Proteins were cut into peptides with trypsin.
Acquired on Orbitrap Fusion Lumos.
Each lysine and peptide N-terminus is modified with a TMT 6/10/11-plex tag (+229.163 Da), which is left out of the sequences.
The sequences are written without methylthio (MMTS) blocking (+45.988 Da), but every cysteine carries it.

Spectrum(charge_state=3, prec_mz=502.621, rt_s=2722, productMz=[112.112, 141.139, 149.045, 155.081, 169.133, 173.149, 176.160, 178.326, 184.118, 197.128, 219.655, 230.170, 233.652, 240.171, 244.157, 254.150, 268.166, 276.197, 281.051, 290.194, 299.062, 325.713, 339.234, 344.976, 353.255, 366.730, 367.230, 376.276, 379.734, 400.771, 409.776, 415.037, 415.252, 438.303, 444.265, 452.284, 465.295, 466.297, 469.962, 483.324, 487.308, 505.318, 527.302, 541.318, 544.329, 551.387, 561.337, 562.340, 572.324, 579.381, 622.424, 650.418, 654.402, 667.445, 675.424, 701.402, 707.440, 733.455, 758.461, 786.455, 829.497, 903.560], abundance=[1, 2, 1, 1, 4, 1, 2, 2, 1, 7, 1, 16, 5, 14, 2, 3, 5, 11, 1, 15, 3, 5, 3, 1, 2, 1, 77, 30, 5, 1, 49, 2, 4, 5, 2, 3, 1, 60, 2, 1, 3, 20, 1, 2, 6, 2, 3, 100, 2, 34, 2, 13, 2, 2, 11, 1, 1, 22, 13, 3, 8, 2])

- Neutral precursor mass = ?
  Computed: 1504.841 Da. Method: (m/z − 1.00728) × 3.

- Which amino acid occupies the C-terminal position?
  K, lysine.

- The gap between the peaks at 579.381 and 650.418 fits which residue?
  Here the gap is 71.037, a match for alanine (A) with its residue mass of 71.037.

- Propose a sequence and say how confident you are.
  HVLAT(+79.97)LGEK (99%)

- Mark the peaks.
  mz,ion
184.118,b(1) 2+
230.170,intact tag
233.652,b(2) 2+
244.157,y(2)-H2O 2+
290.194,b(3) 2+
325.713,b(4) 2+
339.234,a(1)
367.230,b(1)
376.276,y(1)
379.734,y(5)-H3PO4 2+
415.252,y(6)-H3PO4 2+
438.303,a(2)
452.284,b(7)-H3PO4 2+
466.297,b(2)
469.962,precursor-H3PO4 3+
487.308,y(2)-H2O
505.318,y(2)
544.329,y(3)-H2O
551.387,a(3)
562.340,y(3)
579.381,b(3)
622.424,a(4)
650.418,b(4)
675.424,y(4)
733.455,b(5)-H3PO4
758.461,y(5)-H3PO4
829.497,y(6)-H3PO4
903.560,b(7)-H3PO4

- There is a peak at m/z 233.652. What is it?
  The ion b(2) 2+ accounts for m/z 233.652: the first 2 residues (HV), charge 2+.

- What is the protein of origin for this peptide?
  Myosin light chain 4 (Myl4, P09541), residues 153 to 161; the same sequence is also encoded elsewhere (other genes: 1).

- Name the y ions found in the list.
  y1, y2, y3 and y4.

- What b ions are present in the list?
  b1, b2, b3 and b4.